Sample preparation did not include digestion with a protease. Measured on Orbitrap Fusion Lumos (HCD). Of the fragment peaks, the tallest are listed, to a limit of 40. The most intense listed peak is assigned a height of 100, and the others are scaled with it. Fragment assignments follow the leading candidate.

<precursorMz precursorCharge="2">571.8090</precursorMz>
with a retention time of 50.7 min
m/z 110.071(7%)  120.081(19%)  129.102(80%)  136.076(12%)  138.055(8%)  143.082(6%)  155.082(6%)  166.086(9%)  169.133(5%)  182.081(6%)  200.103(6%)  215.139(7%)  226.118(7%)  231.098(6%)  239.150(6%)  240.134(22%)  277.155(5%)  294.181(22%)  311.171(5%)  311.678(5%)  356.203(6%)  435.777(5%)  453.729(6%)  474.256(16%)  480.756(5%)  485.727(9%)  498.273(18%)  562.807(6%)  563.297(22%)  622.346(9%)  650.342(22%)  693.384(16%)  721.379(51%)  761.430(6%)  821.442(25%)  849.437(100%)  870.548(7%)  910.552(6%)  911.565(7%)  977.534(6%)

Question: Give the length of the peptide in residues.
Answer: 9 residues long.

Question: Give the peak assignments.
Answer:
* 166.09 = y1 +F
* 294.18 = y2 +K
* 200.10 = b2 +AQ
* 356.20 = b3 +R
* 650.34 = b5 +FF
* 721.38 = b6 +A
* 849.44 = b7 +Q
* 977.53 = b8 +K
* 277.16 = y2-NH3
* 480.76 = b8-NH3++
* 622.35 = a5
* 693.38 = a6
* 821.44 = a7
* 562.81 = precursor-H2O++
* 563.30 = precursor-NH3++
* 120.08 = immonium F

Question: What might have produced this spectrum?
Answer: AQRFFAQKF
Reliability: 99%

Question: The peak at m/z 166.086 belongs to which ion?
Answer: That's y1 at m/z 166.086, in other words the last residue (F), charge 1+.